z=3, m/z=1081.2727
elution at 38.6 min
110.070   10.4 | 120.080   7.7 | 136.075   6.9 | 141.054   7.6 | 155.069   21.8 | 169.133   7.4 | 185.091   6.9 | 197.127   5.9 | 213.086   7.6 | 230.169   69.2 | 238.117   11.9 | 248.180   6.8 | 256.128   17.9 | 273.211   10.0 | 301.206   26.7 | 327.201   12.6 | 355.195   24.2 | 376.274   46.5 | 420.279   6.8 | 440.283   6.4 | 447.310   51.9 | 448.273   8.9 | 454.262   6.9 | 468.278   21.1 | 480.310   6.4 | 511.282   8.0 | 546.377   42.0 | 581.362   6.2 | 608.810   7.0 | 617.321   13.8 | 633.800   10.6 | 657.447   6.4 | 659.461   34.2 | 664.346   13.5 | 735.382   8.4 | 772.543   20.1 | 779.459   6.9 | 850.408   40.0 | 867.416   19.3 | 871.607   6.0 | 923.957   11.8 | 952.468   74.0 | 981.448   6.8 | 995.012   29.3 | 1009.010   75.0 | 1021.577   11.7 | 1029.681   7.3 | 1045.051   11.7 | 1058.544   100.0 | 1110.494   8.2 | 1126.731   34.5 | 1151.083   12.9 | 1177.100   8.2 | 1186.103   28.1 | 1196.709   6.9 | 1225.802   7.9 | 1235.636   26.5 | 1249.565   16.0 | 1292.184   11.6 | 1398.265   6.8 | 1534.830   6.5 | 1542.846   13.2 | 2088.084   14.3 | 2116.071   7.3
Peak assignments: y1 +K(+229.16) (376.274), y2 +A (447.310), y3 +V (546.377), y4 +I (659.461), y5 +L (772.543), y6 +V (871.607), y8 +SA (1029.681), y9 +P (1126.731), y10 +V (1225.802), y20 2+ (1196.709), b1 +(+229.16)-A (301.206), b2 +F (448.273), b4 +SE (664.346), b5 +A (735.382), b6 +D (850.408), b7 +M (981.448), b8 +E (1110.494), b9 2+ +R (633.800), b13 2+ (867.416), b14 2+ +L (923.957), b15 2+ +G (952.468), b16 2+ +L (1009.010), b17 +V (2116.071), b17 2+ (1058.544), b20 2+ +PSA (1186.103), b21 2+ +V (1235.636), b22 2+ +L (1292.184), b24 2+ +IV (1398.265), b9-NH3 (1249.565), b20-H2O 2+ (1177.100), a1 (273.211), a2 (420.279), a17 (2088.084), int VP-CO (169.133), int PS (185.091), int VP (197.127), int PSA-H2O (238.117), int PSA (256.128), int VPSA (355.195), int PSAVL (468.278), int PSAVLI (581.362), imm F (120.080), whole tag (230.169)
Possible sequences: {"(+229.16)-AFSEADMERPLQELGLVPSAVLIVAK(+229.16)": "99%"}
Modified residues: a TMT 6/10/11-plex tag on the N-terminus and a TMT 6/10/11-plex tag on K26
Molecular formula: C141[13C]8H247N33[15N]2O42S
Mass error: -7.2 ppm
Cleavages seen: 20 of 25
Measured neutral mass: 3240.796 Da

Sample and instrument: Digestion: trypsin. Fragmentation type: HCD.